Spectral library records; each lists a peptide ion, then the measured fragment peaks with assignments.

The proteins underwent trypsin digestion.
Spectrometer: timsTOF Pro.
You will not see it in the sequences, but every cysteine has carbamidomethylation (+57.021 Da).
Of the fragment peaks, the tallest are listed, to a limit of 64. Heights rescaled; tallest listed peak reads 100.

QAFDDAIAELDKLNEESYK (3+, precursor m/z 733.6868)
235.103 5
279.980 3
330.144 3 b3-NH3
348.208 3
378.127 8 internal-FDD
383.137 3
385.139 3
421.169 4
437.925 4
449.168 4 internal-AFDD
486.219 3 internal-LNEE
505.758 6 y8++
511.167 3
560.206 11 b5-NH3
610.535 4
631.228 5 b6-NH3
631.249 4
648.262 4 b6
668.327 4
669.708 4
670.372 3
674.316 3
684.338 5 y11++
691.296 3
701.337 3
706.850 4 b13-H2O++
719.853 18 y12++
724.319 4
743.328 4 b7-H2O
761.342 4 b7
769.333 10 y6
776.403 6 y13++
776.892 9
779.155 3
783.059 6
794.411 3
811.909 9 y14++
812.919 10
814.371 6 b8-H2O
860.420 3 y15-H2O++
882.416 11 y7
897.958 4
926.947 10 y16++
930.385 4
976.487 3
979.370 3
1192.969 4
1249.824 3
1273.172 3
1288.052 3
1343.538 3
1349.645 11 y11-H2O
1438.700 41 y12
1631.777 5
1737.851 22 y15
1834.855 6 y16-H2O
1852.880 31 y16
1863.848 5
1981.934 5 y17-H2O
1999.941 32 y17
2067.846 8
2070.988 9 y18
2162.013 12
2181.026 100
Estimated confidence: 99%